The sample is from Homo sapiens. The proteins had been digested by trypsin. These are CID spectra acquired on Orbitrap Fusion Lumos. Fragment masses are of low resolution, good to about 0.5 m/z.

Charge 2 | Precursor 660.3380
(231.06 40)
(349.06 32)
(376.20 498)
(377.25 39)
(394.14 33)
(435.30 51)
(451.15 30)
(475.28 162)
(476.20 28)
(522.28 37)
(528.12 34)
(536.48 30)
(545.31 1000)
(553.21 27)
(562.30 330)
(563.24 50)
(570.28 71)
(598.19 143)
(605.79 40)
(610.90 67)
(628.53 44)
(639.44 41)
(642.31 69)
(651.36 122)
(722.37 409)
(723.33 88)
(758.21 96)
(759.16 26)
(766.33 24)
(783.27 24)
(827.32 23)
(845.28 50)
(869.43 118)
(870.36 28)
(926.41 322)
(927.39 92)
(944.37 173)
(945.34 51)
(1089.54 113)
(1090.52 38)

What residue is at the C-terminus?
K, that is, lysine.

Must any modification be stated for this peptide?
Yes. To be listed: carbamidomethylation on C6 and a TMT 6/10/11-plex tag on K9.

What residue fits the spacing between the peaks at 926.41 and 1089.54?
Observed difference: 163.13. Matching residue: tyrosine (Y). Residue mass: 163.06.

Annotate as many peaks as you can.
376.20	y1
475.28	y2
562.30	y3
722.37	y4
869.43	y5
435.30	y5++
926.41	y6
1089.54	y7
610.90	y8++
231.06	b2
394.14	b3
451.15	b4
598.19	b5
758.21	b6
845.28	b7
944.37	b8
827.32	b7-H2O
570.28	a5
545.31	y7++ or y3-NH3
651.36	precursor-H2O++
377.25	y1 isotope
476.20	y2 isotope
563.24	y3 isotope
723.33	y4 isotope
759.16	b6 isotope
870.36	y5 isotope
927.39	y6 isotope
945.34	b8 isotope
1090.52	y7 isotope

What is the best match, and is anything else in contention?
VMYGFC[Carbamidomethyl]SVK[TMT6plex] - 99%

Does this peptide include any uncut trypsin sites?
Missed sites: 0.